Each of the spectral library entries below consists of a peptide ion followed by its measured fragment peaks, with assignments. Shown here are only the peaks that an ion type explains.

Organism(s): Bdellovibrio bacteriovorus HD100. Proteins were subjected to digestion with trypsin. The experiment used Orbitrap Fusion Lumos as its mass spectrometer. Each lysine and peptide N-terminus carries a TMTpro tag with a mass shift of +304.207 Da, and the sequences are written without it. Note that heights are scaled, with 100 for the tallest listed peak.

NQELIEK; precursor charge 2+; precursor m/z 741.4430
305.214(28) <whole tag>
391.263(9) <a1>
419.256(41) <b1>
451.319(66) <y1>
519.321(12) <a2>
547.314(36) <b2>
562.353(7) <y2-H2O>
580.362(70) <y2>
648.363(11) <a3>
659.329(5) <b3-NH3>
676.358(75) <b3>
693.445(52) <y3>
732.438(17) <precursor-H2O++>
732.933(39) <precursor-NH3++>
761.445(22) <a4>
789.441(100) <b4>
806.528(46) <y4>
874.529(10) <a5>
902.525(81) <b5>
935.572(21) <y5>
1003.579(5) <a6>
1031.569(56) <b6>
1046.604(6) <y6-NH3>
1063.623(20) <y6>
Conf.: high, 99%

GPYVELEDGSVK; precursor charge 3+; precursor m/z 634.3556
215.139(7) <internal-EL-CO>
225.123(3) <internal-EL-H2O>
227.066(3) <internal-ED-H2O>
229.118(7) <internal-VE>
243.133(9) <internal-EL>
245.076(3) <internal-ED>
305.214(6) <whole tag>
358.160(6) <internal-LED>
362.236(17) <b1>
434.294(1) <y1-NH3>
451.320(96) <y1>
459.284(2) <b2>
487.204(1) <internal-ELED>
550.388(36) <y2>
594.356(14) <a3>
622.351(94) <b3>
637.420(14) <y3>
676.432(4) <y4-H2O>
693.425(13) <a4>
694.439(29) <y4>
721.420(64) <b4>
791.459(5) <y5-H2O>
809.468(19) <y5>
822.467(6) <a5>
850.462(100) <b5>
920.499(5) <y6-H2O>
935.553(2) <a6>
938.511(6) <y6>
963.545(10) <b6>
1051.594(1) <y7>
1092.591(3) <b7>
1207.611(1) <b8>
1208.618(1) <b8 isotope>
1333.660(3) <b10-H2O>
1334.659(3) <b10-H2O isotope>
Conf.: high, 99%

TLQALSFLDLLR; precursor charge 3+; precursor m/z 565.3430
401.285(72) <y3>
406.262(54) <b1>
519.343(47) <b2>
629.396(55) <y5>
647.405(100) <b3>
718.441(56) <b4>
863.496(79) <y7>
Conf.: high, 99%

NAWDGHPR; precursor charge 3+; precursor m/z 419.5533
110.071(18) <H immonium>
159.092(100) <W immonium>
175.119(19) <y1>
205.119(4) <y3++>
233.629(6) <y4++>
255.145(24) <y2-NH3>
272.171(63) <y2>
305.214(13) <whole tag>
310.114(15) <internal-DGH>
375.669(16) <y6-NH3++>
391.263(13) <a1>
409.230(9) <y3>
462.300(38) <a2>
466.252(96) <y4>
490.294(92) <b2>
563.266(7) <y5-H2O>
564.252(9) <y5-NH3>
581.278(86) <y5>
648.379(3) <a3>
676.373(3) <b3>
749.344(2) <y6-H2O>
750.334(1) <y6-NH3>
767.356(14) <y6>
791.399(6) <b4>
838.395(4) <y7>
848.424(7) <b5>
Conf.: high, 99%

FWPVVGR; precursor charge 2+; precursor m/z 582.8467
215.113(12) <y2-NH3>
232.140(15) <y2>
296.196(15) <internal-PVV>
305.213(19) <whole tag>
314.182(17) <y3-NH3>
331.207(13) <y3>
383.206(16) <internal-WPV>
424.287(24) <a1>
452.281(82) <b1>
482.273(7) <internal-WPVV>
510.302(38) <y5-NH3>
527.328(58) <y5>
610.365(19) <a2>
638.360(100) <b2>
696.379(21) <y6-NH3>
713.406(41) <y6>
735.412(7) <b3>
806.482(10) <a4>
834.481(37) <b4>
Conf.: fairly high, 95%